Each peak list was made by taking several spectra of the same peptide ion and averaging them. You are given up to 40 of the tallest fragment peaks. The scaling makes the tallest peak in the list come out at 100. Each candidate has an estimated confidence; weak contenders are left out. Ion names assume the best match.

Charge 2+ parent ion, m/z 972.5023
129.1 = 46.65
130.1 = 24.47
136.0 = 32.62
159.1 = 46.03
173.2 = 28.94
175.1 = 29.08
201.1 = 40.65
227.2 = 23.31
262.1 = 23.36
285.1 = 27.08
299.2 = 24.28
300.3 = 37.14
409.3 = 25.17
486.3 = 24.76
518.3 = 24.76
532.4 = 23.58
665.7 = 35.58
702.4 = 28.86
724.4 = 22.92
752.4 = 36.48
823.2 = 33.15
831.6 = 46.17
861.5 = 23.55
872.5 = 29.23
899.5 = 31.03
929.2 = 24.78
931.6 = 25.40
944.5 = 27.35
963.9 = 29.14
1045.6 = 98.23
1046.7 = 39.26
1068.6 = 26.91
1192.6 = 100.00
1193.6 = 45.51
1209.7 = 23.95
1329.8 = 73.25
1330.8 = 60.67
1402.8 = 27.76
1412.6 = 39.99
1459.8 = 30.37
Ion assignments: y1 175.1, y6 532.4, y8 702.4, y9 831.6, y10 944.5, y11 1045.6, y12 1192.6, y13 1329.8, y13^2+ 665.7, y15^2+ 823.2, y16^2+ 872.5, y17^2+ 929.2, b2 201.1, b3 300.3, b4 486.3, b6 752.4, b7 899.5, b12 1412.6, a2 173.2, a6 724.4, Imm-W 159.1, y11 iso1 1046.7, y12 iso1 1193.6, y13 iso1 1330.8
Suggested sequence: SLVWEHFTIEAVAGGATR (99%)
Modifications: none; Chemical formula: C88H134N24O26; Theoretical neutral mass: 1942.9901 Da; Backbone bonds with an ion: 12 of 17; Order not shown by the fragments: A11-V12, A13-T17

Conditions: This one is from Zea mays. Fragmentation: HCD. Fragment tolerance: 0.5 m/z.